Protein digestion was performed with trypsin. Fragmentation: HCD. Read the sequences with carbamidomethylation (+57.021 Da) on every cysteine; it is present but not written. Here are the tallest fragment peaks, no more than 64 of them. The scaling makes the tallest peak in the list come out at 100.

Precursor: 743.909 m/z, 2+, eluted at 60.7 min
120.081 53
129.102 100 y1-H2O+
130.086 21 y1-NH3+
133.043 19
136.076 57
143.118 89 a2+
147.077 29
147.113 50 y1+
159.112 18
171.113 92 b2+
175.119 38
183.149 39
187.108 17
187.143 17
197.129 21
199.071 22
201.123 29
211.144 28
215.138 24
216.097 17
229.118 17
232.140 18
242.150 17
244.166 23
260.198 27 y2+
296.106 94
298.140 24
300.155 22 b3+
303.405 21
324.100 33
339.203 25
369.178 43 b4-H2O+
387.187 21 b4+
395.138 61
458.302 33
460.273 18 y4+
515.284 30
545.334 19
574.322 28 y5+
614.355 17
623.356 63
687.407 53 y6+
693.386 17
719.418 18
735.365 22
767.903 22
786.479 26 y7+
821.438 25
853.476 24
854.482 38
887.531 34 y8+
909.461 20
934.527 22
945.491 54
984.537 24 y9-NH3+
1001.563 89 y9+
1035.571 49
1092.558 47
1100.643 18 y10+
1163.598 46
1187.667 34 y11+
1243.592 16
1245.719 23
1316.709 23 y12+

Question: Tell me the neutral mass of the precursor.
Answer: M = (m/z − 1.00728) × 2 = 1485.803 Da.

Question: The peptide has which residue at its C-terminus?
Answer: Lysine (K).

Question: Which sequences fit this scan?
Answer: {"AVESVNTVLNAELK": 0.99}

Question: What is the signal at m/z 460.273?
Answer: m/z 460.273 is assigned as y4+, that is, the last 4 residues (AELK), charge 1+.

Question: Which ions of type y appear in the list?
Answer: y1, y2, y4, y5, y6, y7, y8, y9, y10, y11 and y12.

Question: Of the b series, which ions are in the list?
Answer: b2, b3 and b4.